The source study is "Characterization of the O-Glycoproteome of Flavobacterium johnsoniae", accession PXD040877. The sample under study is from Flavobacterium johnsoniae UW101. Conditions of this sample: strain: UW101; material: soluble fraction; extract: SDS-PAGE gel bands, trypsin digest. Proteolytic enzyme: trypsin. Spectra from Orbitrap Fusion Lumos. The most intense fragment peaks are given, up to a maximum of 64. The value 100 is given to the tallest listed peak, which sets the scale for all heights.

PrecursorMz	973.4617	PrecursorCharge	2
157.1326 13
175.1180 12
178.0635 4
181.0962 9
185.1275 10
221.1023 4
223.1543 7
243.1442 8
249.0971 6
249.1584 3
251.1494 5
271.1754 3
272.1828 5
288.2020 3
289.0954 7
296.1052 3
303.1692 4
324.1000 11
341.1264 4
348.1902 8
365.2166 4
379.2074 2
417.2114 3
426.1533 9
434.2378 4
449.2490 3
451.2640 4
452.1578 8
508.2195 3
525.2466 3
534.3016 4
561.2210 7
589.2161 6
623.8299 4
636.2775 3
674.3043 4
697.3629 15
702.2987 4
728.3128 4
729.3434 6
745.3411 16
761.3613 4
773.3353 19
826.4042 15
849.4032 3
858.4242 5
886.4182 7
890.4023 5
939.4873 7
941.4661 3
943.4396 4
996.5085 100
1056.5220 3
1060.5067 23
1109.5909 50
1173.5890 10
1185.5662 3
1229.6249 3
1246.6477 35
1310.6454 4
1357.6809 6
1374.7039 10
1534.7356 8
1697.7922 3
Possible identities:
- AIYC[Carbamidomethyl]QHIGIEYM[Oxidation]YIR, probability 99%
Formula: C88H132N22O24S2
Theoretical neutral mass: 1944.9226 Da
Share of listed intensity explained: 77%
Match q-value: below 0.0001
Assignments: 157.13 [a2]; 175.12 [y1]; 185.13 [b2]; 271.18 [y2-NH3]; 288.20 [y2]; 348.19 [b3]; 379.21 [int(QHI)]; 426.15 [int(C[Carbamidomethyl]QH)]; 434.24 [y3-NH3]; 451.26 [y3]; 452.16 [int(YC[Carbamidomethyl]Q)]; 508.22 [b4]; 534.30 [y4-CH4SO]; 589.22 [int(YC[Carbamidomethyl]QH)]; 636.28 [b5]; 697.36 [y5-CH4SO]; 745.34 [a6]; 761.36 [y5]; 773.34 [b6]; 826.40 [y6-CH4SO]; 858.42 [a7]; 886.42 [b7]; 890.40 [y6]; 939.49 [y7-CH4SO]; 941.47 [parent-CH4SO^2+]; 943.44 [b8]; 996.51 [y8-CH4SO]; 1056.52 [b9]; 1060.51 [y8]; 1109.59 [y9-CH4SO]; 1173.59 [y9]; 1185.57 [b10]; 1246.65 [y10-CH4SO]; 1310.65 [y10]; 1374.70 [y11-CH4SO]; 1534.74 [y12-CH4SO]; 1697.79 [y13-CH4SO]